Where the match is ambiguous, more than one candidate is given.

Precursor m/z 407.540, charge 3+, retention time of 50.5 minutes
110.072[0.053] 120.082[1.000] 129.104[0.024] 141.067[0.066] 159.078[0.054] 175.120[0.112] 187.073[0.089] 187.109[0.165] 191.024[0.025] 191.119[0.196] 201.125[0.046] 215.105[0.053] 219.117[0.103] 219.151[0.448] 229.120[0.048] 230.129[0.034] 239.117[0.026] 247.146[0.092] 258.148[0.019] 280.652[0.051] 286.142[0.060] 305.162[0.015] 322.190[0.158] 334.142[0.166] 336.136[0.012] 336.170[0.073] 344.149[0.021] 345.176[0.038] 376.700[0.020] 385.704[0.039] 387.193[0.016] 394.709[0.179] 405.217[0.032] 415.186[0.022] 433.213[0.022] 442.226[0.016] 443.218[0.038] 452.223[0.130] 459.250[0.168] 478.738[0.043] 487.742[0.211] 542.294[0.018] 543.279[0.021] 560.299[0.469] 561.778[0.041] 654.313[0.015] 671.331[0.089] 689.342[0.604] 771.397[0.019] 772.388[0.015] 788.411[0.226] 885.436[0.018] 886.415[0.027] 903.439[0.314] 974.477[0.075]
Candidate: VFADVETHFR, probability 90%
Formula: C56H81N15O16; Calculated monoisotopic mass: 1219.5986 Da; Share of listed intensity explained: 95%; Backbone bonds with an ion: 8 of 9; Measured neutral mass: 1219.598 Da; Order not shown by the fragments: V1-F2
What each peak is: y1 175.120 | y2 322.190 | y3 459.250 | y3++ 230.129 | y4 560.299 | y4++ 280.652 | y5 689.342 | y5++ 345.176 | y6 788.411 | y6++ 394.709 | y7 903.439 | y7++ 452.223 | y8 974.477 | y8++ 487.742 | b2 247.146 | b4 433.213 | y2-NH3 305.162 | y3-NH3 442.226 | y5-H2O 671.331 | y5-H2O++ 336.170 | y6-H2O++ 385.704 | y7-H2O 885.436 | y7-NH3 886.415 | y7-H2O++ 443.218 | y8-H2O++ 478.738 | a2 219.151 | a4 405.217 | AD-CO internal 159.078 | AD internal 187.073 | DV-CO internal 187.109 | FA-CO internal 191.119 | VE-CO internal 201.125 | DV internal 215.105 | FA internal 219.117 | VE internal 229.120 | TH internal 239.117 | ADV internal 286.142 | FAD internal 334.142 | DVE internal 344.149 | ADVE internal 415.186 | imm H 110.072 | imm F 120.082

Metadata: The biological material was derived from Homo sapiens. MS/MS fragmentation: HCD.